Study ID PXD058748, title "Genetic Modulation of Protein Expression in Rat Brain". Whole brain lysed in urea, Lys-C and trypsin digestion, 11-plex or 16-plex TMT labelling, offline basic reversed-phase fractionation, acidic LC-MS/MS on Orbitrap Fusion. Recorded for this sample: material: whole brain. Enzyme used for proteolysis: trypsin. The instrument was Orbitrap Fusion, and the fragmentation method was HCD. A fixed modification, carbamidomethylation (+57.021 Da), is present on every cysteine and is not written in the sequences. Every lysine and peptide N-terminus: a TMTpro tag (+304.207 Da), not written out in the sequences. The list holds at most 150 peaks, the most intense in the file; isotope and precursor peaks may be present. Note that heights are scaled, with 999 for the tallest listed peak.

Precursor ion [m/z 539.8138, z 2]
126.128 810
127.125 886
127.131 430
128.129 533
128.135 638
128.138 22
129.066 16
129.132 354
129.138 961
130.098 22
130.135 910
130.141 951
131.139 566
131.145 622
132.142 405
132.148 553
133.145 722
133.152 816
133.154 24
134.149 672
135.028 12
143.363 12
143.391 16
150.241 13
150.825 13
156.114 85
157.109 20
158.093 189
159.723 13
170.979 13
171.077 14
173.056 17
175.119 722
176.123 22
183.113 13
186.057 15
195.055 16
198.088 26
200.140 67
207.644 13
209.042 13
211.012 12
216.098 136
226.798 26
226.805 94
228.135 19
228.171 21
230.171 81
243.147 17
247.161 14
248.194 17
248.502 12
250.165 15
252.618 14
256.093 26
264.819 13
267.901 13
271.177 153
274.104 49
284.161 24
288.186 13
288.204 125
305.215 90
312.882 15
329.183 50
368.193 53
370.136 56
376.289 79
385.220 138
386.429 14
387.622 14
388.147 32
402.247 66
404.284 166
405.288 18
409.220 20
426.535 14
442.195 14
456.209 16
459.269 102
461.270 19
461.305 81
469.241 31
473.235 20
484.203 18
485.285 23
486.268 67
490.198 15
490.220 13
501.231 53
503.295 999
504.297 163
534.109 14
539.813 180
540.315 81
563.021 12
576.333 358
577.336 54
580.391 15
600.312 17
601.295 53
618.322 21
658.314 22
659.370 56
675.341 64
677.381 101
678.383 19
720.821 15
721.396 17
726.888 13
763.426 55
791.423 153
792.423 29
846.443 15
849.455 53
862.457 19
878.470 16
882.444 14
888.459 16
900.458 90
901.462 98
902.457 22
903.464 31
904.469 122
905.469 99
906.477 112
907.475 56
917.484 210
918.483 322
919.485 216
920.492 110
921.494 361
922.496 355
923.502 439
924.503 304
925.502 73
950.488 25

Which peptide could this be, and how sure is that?
VGDTNLR
ID confidence: 99%

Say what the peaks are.
175.119 y1, 288.204 y2, 402.247 y3, 503.295 y4, 618.322 y5, 675.341 y6, 404.284 b1, 461.305 b2, 576.333 b3, 677.381 b4, 791.423 b5, 157.109 y1-18, 158.093 y1-17, 271.177 y2-17, 385.220 y3-17, 485.285 y4-18, 486.268 y4-17, 243.147 y4-18^2+, 600.312 y5-18, 601.295 y5-17, 658.314 y6-17, 659.370 b4-18, 376.289 a1, 763.426 a5, 539.813 parent^2+, 173.056 internal GD, 198.088 internal TN-18, 200.140 internal NL-28, 216.098 internal TN, 228.135 internal NL, 256.093 internal GDT-18, 274.104 internal GDT, 329.183 internal TNL, 388.147 internal GDTN, 305.215 cleaved tag, 126.128 tag reporter, 127.125 tag reporter, 127.131 tag reporter, 128.129 tag reporter, 128.135 tag reporter, 128.138 tag reporter, 129.132 tag reporter, 129.138 tag reporter, 130.135 tag reporter, 130.141 tag reporter, 131.139 tag reporter, 131.145 tag reporter, 132.142 tag reporter, 132.148 tag reporter, 133.145 tag reporter, 133.152 tag reporter, 133.154 tag reporter, 134.149 tag reporter, 176.123 y1 M+1, 405.288 b1 M+1, 504.297 y4 M+1, 540.315 parent^2+ M+1, 577.336 b3 M+1, 678.383 b4 M+1, 792.423 b5 M+1